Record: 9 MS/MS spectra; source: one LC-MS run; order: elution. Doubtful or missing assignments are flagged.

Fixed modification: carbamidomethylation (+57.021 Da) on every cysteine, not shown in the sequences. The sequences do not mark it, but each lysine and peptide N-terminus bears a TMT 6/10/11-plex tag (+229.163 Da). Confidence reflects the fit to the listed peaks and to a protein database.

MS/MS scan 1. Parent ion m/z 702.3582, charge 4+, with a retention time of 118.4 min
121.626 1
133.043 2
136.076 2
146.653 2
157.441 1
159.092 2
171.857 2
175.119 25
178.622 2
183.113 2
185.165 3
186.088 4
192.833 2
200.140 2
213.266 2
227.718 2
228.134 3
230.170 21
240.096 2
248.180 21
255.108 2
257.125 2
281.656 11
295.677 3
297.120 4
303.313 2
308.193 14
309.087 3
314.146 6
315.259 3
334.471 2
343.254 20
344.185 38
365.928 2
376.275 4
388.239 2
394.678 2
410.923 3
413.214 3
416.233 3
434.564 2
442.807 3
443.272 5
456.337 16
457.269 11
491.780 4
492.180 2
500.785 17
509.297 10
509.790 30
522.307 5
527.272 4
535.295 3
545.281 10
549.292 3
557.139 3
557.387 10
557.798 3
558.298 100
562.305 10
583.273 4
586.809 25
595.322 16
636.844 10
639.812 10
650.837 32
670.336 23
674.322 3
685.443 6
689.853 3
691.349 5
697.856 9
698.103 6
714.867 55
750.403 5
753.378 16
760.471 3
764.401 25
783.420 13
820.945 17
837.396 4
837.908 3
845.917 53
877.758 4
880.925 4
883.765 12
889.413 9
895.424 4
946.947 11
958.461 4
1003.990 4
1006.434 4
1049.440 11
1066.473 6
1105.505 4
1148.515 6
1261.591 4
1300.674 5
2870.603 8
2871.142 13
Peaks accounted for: y1 at 175.119, y5 at 562.305, y5^2 at 281.656, y6 at 691.349, y9 at 1066.473, y10^2 at 583.273, y11^2 at 639.812, y13^2 at 753.378, y15^2 at 845.917, y17^2 at 946.947, b2 at 416.233, b4^2 at 344.185, b6^2 at 457.269, b7^2 at 500.785, b8^2 at 558.298, b9^2 at 586.809, b10 at 1300.674, b10^2 at 650.837, b11^2 at 714.867, b12^2 at 764.401, b13^2 at 820.945, y6-NH3 at 674.322, y8-NH3 at 889.413, y9-NH3 at 1049.440, y10-NH3 at 1148.515, y11-NH3 at 1261.591, b4-NH3 at 670.336, b5-NH3 at 783.420, b7-H2O^2 at 491.780, b8-H2O^2 at 549.292, a2 at 388.239, p-NH3^4 at 697.856, GQ internal at 186.088, QV-CO internal at 200.140, QV internal at 228.134, QQ internal at 257.125, GQQ internal at 314.146, GQQV internal at 413.214, imm. C(cam) at 133.043, tag ion at 230.170, p-NH3^4 M+1 at 698.103
Ranking:
1. GERDILSN[Deamidated]GQQVLVCSQEGSSRR isolated at M+1 (very likely, 90%)
Chemical formula: C110[13C]4H194N37[15N]O42S
Calculated monoisotopic mass: 2804.4038 Da
Intensity explained: 65%
Bonds covered: 14 of 22
Order not fixed by the main ion series: G1-E2, R3-D4, C15-Q17, G19-R22

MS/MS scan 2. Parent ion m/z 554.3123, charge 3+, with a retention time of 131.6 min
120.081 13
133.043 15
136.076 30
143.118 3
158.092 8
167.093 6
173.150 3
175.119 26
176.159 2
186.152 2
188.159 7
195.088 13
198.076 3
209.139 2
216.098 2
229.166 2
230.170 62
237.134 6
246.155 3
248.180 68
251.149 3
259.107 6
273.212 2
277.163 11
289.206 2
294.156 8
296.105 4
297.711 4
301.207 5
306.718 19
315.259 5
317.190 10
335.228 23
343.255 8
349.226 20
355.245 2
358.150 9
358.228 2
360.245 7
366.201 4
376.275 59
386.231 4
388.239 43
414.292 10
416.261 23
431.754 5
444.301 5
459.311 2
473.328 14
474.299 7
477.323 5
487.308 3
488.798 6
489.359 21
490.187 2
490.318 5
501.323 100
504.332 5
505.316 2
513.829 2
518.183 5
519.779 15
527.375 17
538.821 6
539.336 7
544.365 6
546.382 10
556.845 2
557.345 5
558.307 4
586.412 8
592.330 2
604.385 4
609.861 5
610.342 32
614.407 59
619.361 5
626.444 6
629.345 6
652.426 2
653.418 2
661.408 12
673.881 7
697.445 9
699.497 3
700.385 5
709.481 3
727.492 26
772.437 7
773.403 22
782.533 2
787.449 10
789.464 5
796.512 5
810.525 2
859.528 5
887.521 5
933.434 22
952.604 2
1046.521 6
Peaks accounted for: y1 at 175.119, y2 at 246.155, y3 at 317.190, y4 at 416.261, y5^2 at 277.163, y6 at 610.342, y7 at 773.403, y8 at 933.434, y9 at 1046.521, b2 at 388.239, b3 at 501.323, b4 at 614.407, b5 at 727.492, b6 at 887.521, y1-NH3 at 158.092, b5-H2O at 709.481, a1 at 289.206, a2 at 360.245, a3 at 473.328, a4 at 586.412, a5 at 699.497, a6 at 859.528, GH-CO internal at 167.093, GH internal at 195.088, HV-CO internal at 209.139, HV internal at 237.134, GHV internal at 294.156, YGH internal at 358.150, CYGH internal at 518.183, imm. C(cam) at 133.043, imm. Y at 136.076, tag ion at 230.170
Ranking:
1. SALILCYGHVAAR isolated at M+1 (near certain, 99%)
Chemical formula: C71[13C]4H123N20[15N]O19S
Calculated monoisotopic mass: 1658.9129 Da
Intensity explained: 53%
Bonds covered: 11 of 12
Order not fixed by the main ion series: S1-A2

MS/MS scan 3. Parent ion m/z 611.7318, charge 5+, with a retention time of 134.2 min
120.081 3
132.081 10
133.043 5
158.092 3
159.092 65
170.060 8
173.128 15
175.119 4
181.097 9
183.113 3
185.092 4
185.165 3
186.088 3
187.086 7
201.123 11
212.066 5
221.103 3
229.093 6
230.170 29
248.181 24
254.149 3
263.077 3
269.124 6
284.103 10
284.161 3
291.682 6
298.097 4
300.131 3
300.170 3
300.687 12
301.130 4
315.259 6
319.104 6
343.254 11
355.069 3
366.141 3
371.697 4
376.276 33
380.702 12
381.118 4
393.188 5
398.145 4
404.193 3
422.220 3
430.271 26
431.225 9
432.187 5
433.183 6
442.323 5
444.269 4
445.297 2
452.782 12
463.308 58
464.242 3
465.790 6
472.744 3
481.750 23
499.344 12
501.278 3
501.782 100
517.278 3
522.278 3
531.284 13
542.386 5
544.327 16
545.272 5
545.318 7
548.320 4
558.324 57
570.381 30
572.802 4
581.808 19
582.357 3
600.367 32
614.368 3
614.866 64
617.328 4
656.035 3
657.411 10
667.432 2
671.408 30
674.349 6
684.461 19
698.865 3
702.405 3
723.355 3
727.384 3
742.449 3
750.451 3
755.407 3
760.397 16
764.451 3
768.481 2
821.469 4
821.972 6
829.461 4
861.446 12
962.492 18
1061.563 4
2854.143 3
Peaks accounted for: y1 at 376.276, y2 at 463.308, y3 at 600.367, y3^2 at 300.687, y4 at 760.397, y4^2 at 380.702, y5 at 861.446, y5^2 at 431.225, y6 at 962.492, y6^2 at 481.750, y7 at 1061.563, y7^2 at 531.284, y8^2 at 581.808, y9^2 at 617.328, y10^2 at 674.349, b1 at 343.254, b2 at 442.323, b3 at 499.344, b4 at 570.381, b5 at 667.432, y2-H2O at 445.297, y3-H2O at 582.357, y3-H2O^2 at 291.682, y4-H2O^2 at 371.697, y5-H2O^2 at 422.220, y6-H2O^2 at 472.744, y7-H2O^2 at 522.278, y8-H2O^2 at 572.802, a1 at 315.259, a4 at 542.386, NNA internal at 300.131, imm. C(cam) at 133.043, imm. W at 159.092, tag ion at 230.170
Ranking:
1. IVGAPM[Oxidation]HDLLLWNNATVTTCHSK isolated at M+2 (very likely, 90%)
Chemical formula: C129[13C]8H220N34[15N]2O38S2
Calculated monoisotopic mass: 3051.6040 Da
Intensity explained: 43%
Bonds covered: 15 of 22
Order not fixed by the main ion series: M6-N13

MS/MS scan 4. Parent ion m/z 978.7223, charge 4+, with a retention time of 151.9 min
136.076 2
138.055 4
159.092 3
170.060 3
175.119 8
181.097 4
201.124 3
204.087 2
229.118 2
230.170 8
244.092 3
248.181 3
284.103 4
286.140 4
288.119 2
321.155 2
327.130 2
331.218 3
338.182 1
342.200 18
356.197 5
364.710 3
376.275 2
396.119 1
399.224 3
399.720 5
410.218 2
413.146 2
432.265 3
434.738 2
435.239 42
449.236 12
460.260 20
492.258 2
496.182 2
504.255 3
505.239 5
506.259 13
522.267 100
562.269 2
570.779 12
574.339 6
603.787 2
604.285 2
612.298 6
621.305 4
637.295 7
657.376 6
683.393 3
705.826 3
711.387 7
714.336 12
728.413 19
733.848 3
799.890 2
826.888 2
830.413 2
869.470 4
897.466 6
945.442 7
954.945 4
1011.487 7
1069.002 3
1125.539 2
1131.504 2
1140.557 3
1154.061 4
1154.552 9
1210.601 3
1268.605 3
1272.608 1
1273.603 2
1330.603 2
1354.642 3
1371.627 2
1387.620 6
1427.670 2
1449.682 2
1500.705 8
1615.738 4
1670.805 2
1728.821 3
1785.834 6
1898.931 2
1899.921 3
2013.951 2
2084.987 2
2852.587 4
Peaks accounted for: y1 at 175.119, y2 at 338.182, y4 at 522.267, y5 at 637.295, y12^2 at 733.848, y14^2 at 826.888, y17^2 at 954.945, y18^2 at 1011.487, y19^2 at 1069.002, y20^2 at 1125.539, y21^2 at 1154.061, y22^2 at 1210.601, b1 at 331.218, b2 at 460.260, y2-NH3 at 321.155, y4-H2O at 504.255, y4-NH3 at 505.239, y12-NH3 at 1449.682, b5-CH4SO at 711.387, b6-CH4SO at 897.466, b8-CH4SO at 1140.557, b11-CH4SO at 1427.670, a2 at 432.265, DLG internal at 286.140, TAD internal at 288.119, LDI internal at 342.200, DLGL internal at 399.224, imm. Y at 136.076, imm. W at 159.092, tag ion at 230.170, y21^2 M+1 at 1154.552
Ranking:
1. TEPM[Oxidation]AWNETADLGLDIGAQGEPLGYRQDDPSYR isolated at M+1 (likely, 80%)
2. TEP[Oxidation]MAWNETADLGLDIGAQGEPLGYRQDDPSYR isolated at M+1 (long shot, 5%)
3. another sequence or form (long shot, 15%)
These differ only in where the modification sits.

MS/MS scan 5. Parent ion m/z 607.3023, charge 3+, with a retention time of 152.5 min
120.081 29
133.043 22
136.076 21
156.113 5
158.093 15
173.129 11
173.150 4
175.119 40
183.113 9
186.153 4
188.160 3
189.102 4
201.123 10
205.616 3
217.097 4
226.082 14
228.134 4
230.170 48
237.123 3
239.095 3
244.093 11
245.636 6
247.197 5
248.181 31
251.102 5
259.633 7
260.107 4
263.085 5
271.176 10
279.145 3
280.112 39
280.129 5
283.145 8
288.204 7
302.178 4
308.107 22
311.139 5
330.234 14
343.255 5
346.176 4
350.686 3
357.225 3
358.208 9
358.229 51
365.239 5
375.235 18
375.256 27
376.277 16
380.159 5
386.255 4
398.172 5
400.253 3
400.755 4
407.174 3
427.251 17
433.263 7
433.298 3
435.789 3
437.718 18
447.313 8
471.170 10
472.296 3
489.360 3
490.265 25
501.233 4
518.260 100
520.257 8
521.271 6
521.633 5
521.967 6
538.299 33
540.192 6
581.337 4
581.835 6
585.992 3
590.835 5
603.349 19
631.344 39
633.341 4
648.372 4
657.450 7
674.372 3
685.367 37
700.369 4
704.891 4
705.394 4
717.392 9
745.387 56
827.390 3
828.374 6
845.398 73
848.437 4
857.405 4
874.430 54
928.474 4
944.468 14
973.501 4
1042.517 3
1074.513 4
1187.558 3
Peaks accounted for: y1 at 175.119, y2 at 288.204, y3 at 375.235, y4 at 538.299, y5 at 685.367, y6 at 845.398, y7 at 944.468, y9 at 1187.558, b1 at 358.229, b2 at 518.260, b3 at 631.344, b4 at 745.387, b5 at 874.430, b6 at 973.501, y1-NH3 at 158.093, y2-NH3 at 271.176, y3-H2O at 357.225, y3-NH3 at 358.208, y4-NH3 at 521.271, y6-H2O at 827.390, y6-NH3 at 828.374, b2-NH3 at 501.233, b5-NH3 at 857.405, a1 at 330.234, a2 at 490.265, a3 at 603.349, a4 at 717.392, SL-CO internal at 173.129, SL-H2O internal at 183.113, SL internal at 201.123, NE-H2O internal at 226.082, LN internal at 228.134, NE internal at 244.093, YS internal at 251.102, VC internal at 260.107, CF-CO internal at 280.112, FY-CO internal at 283.145, CF internal at 308.107, FY internal at 311.139, FYS-H2O internal at 380.159, FYS internal at 398.172, VCF internal at 407.174, CFY internal at 471.170, imm. F at 120.081, imm. C(cam) at 133.043, imm. Y at 136.076, tag ion at 230.170
Ranking:
1. QCLNEVCFYSLR isolated at M+2 (near certain, 99%)
Chemical formula: C76[13C]4H125N20[15N]O23S2
Calculated monoisotopic mass: 1816.8803 Da
Intensity explained: 75%
Bonds covered: 11 of 11
Order not fixed by the main ion series: none

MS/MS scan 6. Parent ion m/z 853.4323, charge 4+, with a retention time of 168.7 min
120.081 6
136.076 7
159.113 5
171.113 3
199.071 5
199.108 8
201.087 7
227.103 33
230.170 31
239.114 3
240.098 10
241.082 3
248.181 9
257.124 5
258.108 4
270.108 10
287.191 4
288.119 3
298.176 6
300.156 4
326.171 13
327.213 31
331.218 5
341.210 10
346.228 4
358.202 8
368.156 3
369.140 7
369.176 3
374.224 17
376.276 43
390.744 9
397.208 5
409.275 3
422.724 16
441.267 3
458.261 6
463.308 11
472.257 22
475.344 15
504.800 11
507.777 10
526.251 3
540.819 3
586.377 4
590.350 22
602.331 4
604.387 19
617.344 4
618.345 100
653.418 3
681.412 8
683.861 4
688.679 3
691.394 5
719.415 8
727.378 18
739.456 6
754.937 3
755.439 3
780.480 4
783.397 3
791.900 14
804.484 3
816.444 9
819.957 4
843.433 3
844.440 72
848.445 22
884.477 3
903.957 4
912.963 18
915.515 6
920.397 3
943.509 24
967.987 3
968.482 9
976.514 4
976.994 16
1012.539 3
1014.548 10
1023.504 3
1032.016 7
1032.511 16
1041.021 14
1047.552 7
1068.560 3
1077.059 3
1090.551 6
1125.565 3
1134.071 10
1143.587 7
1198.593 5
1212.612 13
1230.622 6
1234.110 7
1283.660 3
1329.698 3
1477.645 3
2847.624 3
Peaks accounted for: y1 at 376.276, y2 at 475.344, y3 at 604.387, y4 at 719.415, y6 at 976.514, y7 at 1047.552, y8^2 at 602.331, y9^2 at 683.861, y10^2 at 727.378, y11^2 at 791.900, y13^2 at 912.963, y14^2 at 976.994, y15^2 at 1041.021, y16^2 at 1090.551, y17^2 at 1134.071, y18^2 at 1198.593, y19^2 at 1234.110, b1 at 287.191, b2 at 374.224, b4 at 618.345, b6 at 844.440, b7 at 943.509, b8 at 1014.548, b9 at 1143.587, b10 at 1230.622, b11 at 1329.698, y3-H2O at 586.377, y13-H2O^2 at 903.957, y14-H2O^2 at 967.987, y14-NH3^2 at 968.482, y15-H2O^2 at 1032.016, y15-NH3^2 at 1032.511, b10-H2O at 1212.612, a2 at 346.228, a4 at 590.350, a6 at 816.444, a7 at 915.515, VA internal at 171.113, PE-CO internal at 199.108, AE internal at 201.087, PE internal at 227.103, QE-H2O internal at 240.098, QQ internal at 257.124, QE internal at 258.108, AES-H2O internal at 270.108, AES internal at 288.119, EVA internal at 300.156, PEV internal at 326.171, PEVA internal at 397.208, PEVAE internal at 526.251, imm. F at 120.081, imm. Y at 136.076, tag ion at 230.170
Ranking:
1. GSPFPEVAESVQQELESYRAQEDEVK isolated at M+1 (near certain, 99%)
Chemical formula: C143[13C]8H235N35[15N]2O52
Calculated monoisotopic mass: 3408.7091 Da
Intensity explained: 70%
Bonds covered: 21 of 25
Order not fixed by the main ion series: P3-F4, P5-E6, E14-L15, Q21-E22

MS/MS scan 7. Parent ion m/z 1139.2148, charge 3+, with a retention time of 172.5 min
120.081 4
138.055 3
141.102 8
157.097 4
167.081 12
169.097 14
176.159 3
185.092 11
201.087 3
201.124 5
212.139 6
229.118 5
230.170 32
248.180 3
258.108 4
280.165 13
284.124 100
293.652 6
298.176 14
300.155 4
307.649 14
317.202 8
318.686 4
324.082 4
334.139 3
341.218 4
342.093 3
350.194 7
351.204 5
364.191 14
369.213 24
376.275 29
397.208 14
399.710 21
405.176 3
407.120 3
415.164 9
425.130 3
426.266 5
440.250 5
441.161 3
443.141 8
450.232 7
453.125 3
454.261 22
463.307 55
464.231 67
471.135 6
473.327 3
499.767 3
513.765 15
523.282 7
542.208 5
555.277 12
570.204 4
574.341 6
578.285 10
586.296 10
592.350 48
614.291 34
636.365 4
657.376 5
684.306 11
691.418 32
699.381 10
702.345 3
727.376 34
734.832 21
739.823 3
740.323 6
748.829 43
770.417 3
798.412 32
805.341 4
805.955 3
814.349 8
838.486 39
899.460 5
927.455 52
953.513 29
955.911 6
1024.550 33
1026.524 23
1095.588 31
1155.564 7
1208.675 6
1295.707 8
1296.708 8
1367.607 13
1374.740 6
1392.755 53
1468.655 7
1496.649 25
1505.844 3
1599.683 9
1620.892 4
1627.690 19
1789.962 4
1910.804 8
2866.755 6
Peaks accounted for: y1 at 376.275, y2 at 463.307, y3 at 592.350, y4 at 691.418, y5 at 838.486, y6 at 953.513, y7 at 1024.550, y8 at 1095.588, y9 at 1208.675, y10 at 1295.707, y11 at 1392.755, y12 at 1505.844, b1 at 317.202, b2 at 454.261, b3 at 614.291, b3^2 at 307.649, b4 at 727.376, b4^2 at 364.191, b5 at 798.412, b5^2 at 399.710, b6 at 927.455, b6^2 at 464.231, b7 at 1026.524, b7^2 at 513.765, b8 at 1155.564, b8^2 at 578.285, b10 at 1367.607, b10^2 at 684.306, b11 at 1496.649, b11^2 at 748.829, b12 at 1627.690, b12^2 at 814.349, b15 at 1910.804, b15^2 at 955.911, y3-H2O at 574.341, y11-H2O at 1374.740, b11-H2O^2 at 739.823, b11-NH3^2 at 740.323, b12-H2O^2 at 805.341, b25-NH3^2 at 1468.655, a2 at 426.266, a3 at 586.296, a4 at 699.381, a5 at 770.417, a6 at 899.460, PA-CO internal at 141.102, PS-CO internal at 157.097, PS-H2O internal at 167.081, PA internal at 169.097, PS internal at 185.092, AE internal at 201.087, SL internal at 201.124, EV internal at 229.118, AAD internal at 258.108, LPS-H2O internal at 280.165, PAD internal at 284.124, LPS internal at 298.176, AEV internal at 300.155, EN[Ammonia-loss]D-H2O internal at 324.082, ADF internal at 334.139, EN[Ammonia-loss]D internal at 342.093, PSLA internal at 369.213, PADL internal at 397.208, AADF internal at 405.176, MPAD internal at 415.164, PSLAA internal at 440.250, VEN[Ammonia-loss]D internal at 441.161, EN[Ammonia-loss]DE internal at 471.135, PSLAAD internal at 555.277, imm. F at 120.081, tag ion at 230.170, y10 M+1 at 1296.708
Ranking:
1. SHCIAEVEN[Ammonia-loss]DEMPADLPSLAADFVESK (likely, 75%)
2. another sequence or form (long shot, 25%)

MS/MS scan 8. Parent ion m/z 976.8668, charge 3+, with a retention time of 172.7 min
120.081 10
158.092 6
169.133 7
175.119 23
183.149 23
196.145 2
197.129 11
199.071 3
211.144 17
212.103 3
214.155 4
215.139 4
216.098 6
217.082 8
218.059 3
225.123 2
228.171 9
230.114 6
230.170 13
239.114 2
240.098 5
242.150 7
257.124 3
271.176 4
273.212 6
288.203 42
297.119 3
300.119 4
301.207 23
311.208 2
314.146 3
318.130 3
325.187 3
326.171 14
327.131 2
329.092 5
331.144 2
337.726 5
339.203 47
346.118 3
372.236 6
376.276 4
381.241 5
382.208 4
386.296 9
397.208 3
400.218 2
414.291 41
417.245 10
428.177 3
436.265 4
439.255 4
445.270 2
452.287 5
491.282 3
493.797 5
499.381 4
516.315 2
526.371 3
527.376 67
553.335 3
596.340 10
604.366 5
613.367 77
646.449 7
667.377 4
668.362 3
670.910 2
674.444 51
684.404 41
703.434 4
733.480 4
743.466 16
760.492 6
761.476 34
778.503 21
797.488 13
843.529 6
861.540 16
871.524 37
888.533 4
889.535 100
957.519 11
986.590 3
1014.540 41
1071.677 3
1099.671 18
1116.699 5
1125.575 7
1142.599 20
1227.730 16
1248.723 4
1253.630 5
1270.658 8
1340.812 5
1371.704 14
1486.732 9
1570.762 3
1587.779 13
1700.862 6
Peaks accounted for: y1 at 175.119, y2 at 288.203, y3 at 417.245, y4 at 516.315, y5 at 613.367, y6 at 684.404, y7 at 797.488, y8 at 957.519, y9 at 1014.540, y10 at 1142.599, y11 at 1270.658, y12 at 1371.704, y13 at 1486.732, y14 at 1587.779, y15 at 1700.862, b1 at 301.207, b2 at 414.291, b3 at 527.376, b4 at 674.444, b5 at 761.476, b6 at 889.535, b7 at 986.590, b8 at 1099.671, b9 at 1227.730, b10 at 1340.812, y1-NH3 at 158.092, y2-NH3 at 271.176, y3-NH3 at 400.218, y5-NH3 at 596.340, y6-NH3 at 667.377, y10-NH3 at 1125.575, y11-NH3 at 1253.630, y14-NH3 at 1570.762, b5-H2O at 743.466, b6-H2O at 871.524, a1 at 273.212, a2 at 386.296, a3 at 499.381, a4 at 646.449, a5 at 733.480, a6 at 861.540, a8 at 1071.677, PV-CO internal at 169.133, PL-CO internal at 183.149, PV internal at 197.129, TD-H2O internal at 199.071, PL internal at 211.144, TQ-H2O internal at 212.103, LQ-CO internal at 214.155, IT internal at 215.139, SQ internal at 216.098, TD internal at 217.082, GC internal at 218.059, TQ internal at 230.114, LQ internal at 242.150, QQ internal at 257.124, TDT-H2O internal at 300.119, QQG internal at 314.146, TDT internal at 318.130, PVE internal at 326.171, GCI internal at 331.144, QPL internal at 339.203, QGC internal at 346.118, APVE internal at 397.208, PVEL internal at 439.255, PLQI internal at 452.287, PLQIT internal at 553.335, PLQITD internal at 668.362, imm. F at 120.081, tag ion at 230.170
Ranking:
1. AILFSQPLQITDTQQGCIAPVELR isolated at M+1 (near certain, 99%)
Chemical formula: C127[13C]4H216N33[15N]O39S
Calculated monoisotopic mass: 2926.5789 Da
Intensity explained: 89%
Bonds covered: 23 of 23
Order not fixed by the main ion series: none

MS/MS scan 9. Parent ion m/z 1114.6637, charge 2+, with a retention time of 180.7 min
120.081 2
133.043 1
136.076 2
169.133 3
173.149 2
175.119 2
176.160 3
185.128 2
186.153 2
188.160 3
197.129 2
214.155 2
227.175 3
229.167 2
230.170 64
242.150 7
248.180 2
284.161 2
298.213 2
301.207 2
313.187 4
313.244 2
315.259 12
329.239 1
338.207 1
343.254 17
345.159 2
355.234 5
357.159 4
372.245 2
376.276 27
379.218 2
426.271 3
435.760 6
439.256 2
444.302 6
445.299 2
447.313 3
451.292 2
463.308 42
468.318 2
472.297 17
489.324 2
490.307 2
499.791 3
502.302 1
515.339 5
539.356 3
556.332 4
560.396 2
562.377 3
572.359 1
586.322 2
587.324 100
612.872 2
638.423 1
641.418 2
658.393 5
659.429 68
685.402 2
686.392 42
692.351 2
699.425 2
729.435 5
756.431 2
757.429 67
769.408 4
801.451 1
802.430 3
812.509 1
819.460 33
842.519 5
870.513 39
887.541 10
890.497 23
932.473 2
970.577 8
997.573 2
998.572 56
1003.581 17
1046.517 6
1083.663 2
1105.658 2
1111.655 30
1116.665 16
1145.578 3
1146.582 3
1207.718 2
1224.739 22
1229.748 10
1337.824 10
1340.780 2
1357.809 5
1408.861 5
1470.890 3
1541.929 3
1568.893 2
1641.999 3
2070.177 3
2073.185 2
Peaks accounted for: y1 at 376.276, y2 at 463.308, y3 at 562.377, y4 at 659.429, y5 at 819.460, y6 at 890.497, y7 at 1003.581, y8 at 1116.665, y9 at 1229.748, y10 at 1357.809, y11 at 1470.890, y12 at 1541.929, b1 at 343.254, b2 at 472.297, b3 at 587.324, b4 at 686.392, b5 at 757.429, b6 at 870.513, b7 at 998.572, b8 at 1111.655, b9 at 1224.739, b10 at 1337.824, b11 at 1408.861, b12 at 1568.893, y2-H2O at 445.299, y4-H2O at 641.418, y5-H2O at 801.451, y5-NH3 at 802.430, y10-NH3 at 1340.780, b9-NH3 at 1207.718, a1 at 315.259, a2 at 444.302, a4 at 658.393, a5 at 729.435, a6 at 842.519, a7 at 970.577, a8 at 1083.663, PV-CO internal at 169.133, AL internal at 185.128, PV internal at 197.129, LQ-CO internal at 214.155, IL internal at 227.175, LQ internal at 242.150, PVS internal at 284.161, LLA internal at 298.213, ALQ internal at 313.187, LAC internal at 345.159, LQI internal at 355.234, CPV internal at 357.159, ALQI internal at 426.271, LQIL internal at 468.318, imm. C(cam) at 133.043, tag ion at 230.170
Ranking:
1. LEDVALQILLACPVSK isolated at M+1 (near certain, 99%)
Chemical formula: C95[13C]8H177N21[15N]2O28S
Calculated monoisotopic mass: 2226.3063 Da
Intensity explained: 88%
Bonds covered: 15 of 15
Order not fixed by the main ion series: none

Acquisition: Species: Homo sapiens. Enzyme used for proteolysis: trypsin. Measured on Q Exactive (HCD).